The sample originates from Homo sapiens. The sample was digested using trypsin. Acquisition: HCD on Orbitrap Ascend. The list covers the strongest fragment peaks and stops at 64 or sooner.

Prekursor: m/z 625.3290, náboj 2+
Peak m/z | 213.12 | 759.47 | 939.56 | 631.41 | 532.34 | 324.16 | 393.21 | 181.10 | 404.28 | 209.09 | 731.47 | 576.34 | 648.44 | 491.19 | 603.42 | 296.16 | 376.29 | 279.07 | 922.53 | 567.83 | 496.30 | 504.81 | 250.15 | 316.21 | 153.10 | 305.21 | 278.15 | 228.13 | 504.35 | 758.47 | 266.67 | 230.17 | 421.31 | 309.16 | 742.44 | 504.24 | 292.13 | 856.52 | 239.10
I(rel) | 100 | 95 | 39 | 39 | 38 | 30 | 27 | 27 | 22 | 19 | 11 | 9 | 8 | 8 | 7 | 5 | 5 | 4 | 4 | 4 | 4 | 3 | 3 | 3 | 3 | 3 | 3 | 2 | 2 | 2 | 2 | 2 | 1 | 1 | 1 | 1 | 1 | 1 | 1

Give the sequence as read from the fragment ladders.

Taking the precursor at m/z 625.3290 with its charge of 2+, we get a neutral mass of 1248.643 Da.

Stepping through the b ions from the N-terminus, beginning from a proton (1.007):
b1 404.28: +403.27 = V with the terminal +304.21
b2 532.34: +128.06 = Q
b3 631.41: +99.07 = V
b4 759.47: +128.06 = Q
b5 856.52: +97.05 = P
How far from the last b ion to MH+ minus water? 375.12 = an unassigned stretch

What the steps support is (+304.21)-VQVQP[375.12 Da]; they leave the rest open.

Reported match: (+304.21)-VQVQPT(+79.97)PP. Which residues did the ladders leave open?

The gap of 375.12 is T(+79.97)PP, calculated 375.120.
Total: 1248.644 Da calculated, 1248.643 Da from the precursor.

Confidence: 99%
Annotation:
213.12  y2
228.13  int. QV
279.07  int. PT(+79.97)
296.16  y3-H3PO4
305.21  tag ion
376.29  a1
393.21  y4-H3PO4
404.28  b1
491.19  y4
504.35  a2
532.34  b2
576.34  prec-H3PO4++
603.42  a3
631.41  b3
731.47  a4
742.44  b4-NH3
759.47  b4
856.52  b5
939.56  b6-H3PO4